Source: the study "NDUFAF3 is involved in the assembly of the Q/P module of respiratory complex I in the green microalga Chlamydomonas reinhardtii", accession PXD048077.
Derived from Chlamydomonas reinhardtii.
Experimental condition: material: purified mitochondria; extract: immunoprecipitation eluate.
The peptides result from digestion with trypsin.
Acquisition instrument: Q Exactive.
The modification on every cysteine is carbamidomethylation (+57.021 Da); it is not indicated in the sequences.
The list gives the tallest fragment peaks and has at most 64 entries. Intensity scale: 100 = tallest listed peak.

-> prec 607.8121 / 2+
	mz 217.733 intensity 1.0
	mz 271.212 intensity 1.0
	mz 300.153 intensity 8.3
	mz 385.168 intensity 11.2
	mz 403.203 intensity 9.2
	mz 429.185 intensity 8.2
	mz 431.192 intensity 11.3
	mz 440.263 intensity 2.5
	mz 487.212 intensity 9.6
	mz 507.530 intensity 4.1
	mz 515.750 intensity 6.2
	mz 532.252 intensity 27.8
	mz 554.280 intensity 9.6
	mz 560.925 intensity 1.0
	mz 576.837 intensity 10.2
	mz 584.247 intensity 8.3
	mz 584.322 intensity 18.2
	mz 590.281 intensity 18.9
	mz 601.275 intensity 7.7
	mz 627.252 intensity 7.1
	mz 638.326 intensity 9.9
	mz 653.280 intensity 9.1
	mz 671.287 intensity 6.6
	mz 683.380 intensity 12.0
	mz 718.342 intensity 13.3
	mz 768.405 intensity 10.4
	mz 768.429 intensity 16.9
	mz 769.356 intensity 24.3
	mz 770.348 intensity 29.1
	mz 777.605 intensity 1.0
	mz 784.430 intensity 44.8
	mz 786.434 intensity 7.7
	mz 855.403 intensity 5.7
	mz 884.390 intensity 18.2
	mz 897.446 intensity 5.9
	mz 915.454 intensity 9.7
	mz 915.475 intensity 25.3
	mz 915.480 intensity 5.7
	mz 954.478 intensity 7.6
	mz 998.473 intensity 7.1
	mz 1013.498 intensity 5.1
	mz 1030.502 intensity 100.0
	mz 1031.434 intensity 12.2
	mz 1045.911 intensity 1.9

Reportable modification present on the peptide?
None.

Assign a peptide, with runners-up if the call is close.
{"AIDMTVSHVNK": "99%"}

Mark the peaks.
584.32 y5, 683.38 y6, 784.43 y7, 915.48 y8, 1030.50 y9, 515.75 y9++, 300.15 b3, 431.19 b4, 532.25 b5, 718.34 b7, 855.40 b8, 954.48 b9, 897.45 y8-H2O, 403.20 a4

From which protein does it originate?
cysteine desulfurase (CHLRE_02g146250v5, A0A2K3E3W0), residues 429 to 439.

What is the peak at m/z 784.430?
m/z 784.430 is labelled y7, which refers to the last 7 residues (TVSHVNK), charge 1+.

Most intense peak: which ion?
Ion: y9. m/z: 1030.502. Corresponds to the last 9 residues (DMTVSHVNK), charge 1+.